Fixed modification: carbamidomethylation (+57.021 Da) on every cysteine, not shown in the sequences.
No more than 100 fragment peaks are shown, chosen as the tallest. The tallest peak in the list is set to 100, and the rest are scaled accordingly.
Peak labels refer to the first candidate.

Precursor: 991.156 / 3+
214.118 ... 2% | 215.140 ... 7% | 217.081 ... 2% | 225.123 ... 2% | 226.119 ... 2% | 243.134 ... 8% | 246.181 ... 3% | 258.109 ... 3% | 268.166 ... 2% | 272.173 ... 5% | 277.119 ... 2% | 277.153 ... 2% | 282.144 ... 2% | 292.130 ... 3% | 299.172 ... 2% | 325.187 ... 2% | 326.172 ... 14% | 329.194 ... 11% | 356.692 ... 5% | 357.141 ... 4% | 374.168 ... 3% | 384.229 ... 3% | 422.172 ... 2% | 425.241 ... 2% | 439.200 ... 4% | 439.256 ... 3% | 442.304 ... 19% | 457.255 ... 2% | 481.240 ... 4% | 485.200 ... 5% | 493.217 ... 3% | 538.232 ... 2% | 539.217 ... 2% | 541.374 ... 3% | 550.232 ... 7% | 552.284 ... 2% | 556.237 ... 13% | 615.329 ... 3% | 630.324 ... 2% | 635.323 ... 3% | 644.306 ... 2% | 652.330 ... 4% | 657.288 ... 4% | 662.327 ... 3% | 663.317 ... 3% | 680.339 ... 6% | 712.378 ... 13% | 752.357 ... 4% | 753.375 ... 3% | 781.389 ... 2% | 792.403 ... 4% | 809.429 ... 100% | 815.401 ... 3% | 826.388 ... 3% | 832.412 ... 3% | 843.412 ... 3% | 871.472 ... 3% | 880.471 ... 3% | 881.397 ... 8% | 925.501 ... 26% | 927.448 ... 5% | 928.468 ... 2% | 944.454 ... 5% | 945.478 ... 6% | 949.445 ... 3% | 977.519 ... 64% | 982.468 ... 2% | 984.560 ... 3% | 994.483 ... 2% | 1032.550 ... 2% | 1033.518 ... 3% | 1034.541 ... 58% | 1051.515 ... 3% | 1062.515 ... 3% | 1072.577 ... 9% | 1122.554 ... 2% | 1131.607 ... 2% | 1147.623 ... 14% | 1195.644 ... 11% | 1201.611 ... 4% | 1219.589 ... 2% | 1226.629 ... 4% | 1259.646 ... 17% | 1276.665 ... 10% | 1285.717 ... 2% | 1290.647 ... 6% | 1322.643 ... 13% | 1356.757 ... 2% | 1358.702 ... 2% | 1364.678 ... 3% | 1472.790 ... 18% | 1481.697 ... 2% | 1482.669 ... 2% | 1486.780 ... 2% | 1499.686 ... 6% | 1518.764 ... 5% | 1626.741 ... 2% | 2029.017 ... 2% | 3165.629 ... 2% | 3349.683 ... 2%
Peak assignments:
  329.194 y3 +PGR
  457.255 y4 +Q
  615.329 y6 +SA
  712.378 y7 +P
  356.692 y7++
  809.429 y8 +P
  880.471 y9 +A
  977.519 y10 +P
  1034.541 y11 +G
  1147.623 y12 +L
  1276.665 y13 +E
  1472.790 y15 +PV
  292.130 b2 +QY
  439.200 b3 +F
  680.339 b6 +AGL
  843.412 b7 +Y
  944.454 b8 +T
  1499.686 b14
  792.403 y8-NH3
  1259.646 y13-NH3
  630.324 y13-NH3++
  1358.702 y14-NH3
  928.468 y19-H2O++
  422.172 b3-NH3
  550.232 b5-NH3
  662.327 b6-H2O
  663.317 b6-NH3
  1482.669 b14-NH3
  215.140 internal EL-CO
  225.123 internal EL-H2O
  226.119 internal QP
  243.134 internal EL
  268.166 internal APV
  277.153 internal LY
  282.144 internal PPS
  326.172 internal PVE
  357.141 internal PGSD
  439.256 internal PVEL
  481.240 internal PPSAQ
  485.200 internal PGSDQ
  556.237 internal PGSDQA
Candidate peptides:
* QYFAGLYTPGSDQAPVELGPAPPSAQPGR | 98%
Chemical formula: C134H199N35O42; Backbone bonds with an ion: 16 of 28; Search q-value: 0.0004; Protein match: GAF domain protein (SRIMR7_05640, A0ABY3YV30); Measured neutral mass: 2970.446 Da; Order not fixed by the main ion series: Q1-Y2, A4-L6, P9-A14, P15-V16, S24-A25, P27-R29

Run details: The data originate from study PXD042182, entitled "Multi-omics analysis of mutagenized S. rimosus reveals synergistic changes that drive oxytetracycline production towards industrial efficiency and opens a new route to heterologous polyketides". This sample is of Streptomyces rimosus subsp. rimosus origin. Conditions of this sample: material: cells. Enzymatic digestion was performed using trypsin. Data acquired on Q Exactive HF. Where isotope peaks gave a fragment's charge, it was converted to its singly charged m/z.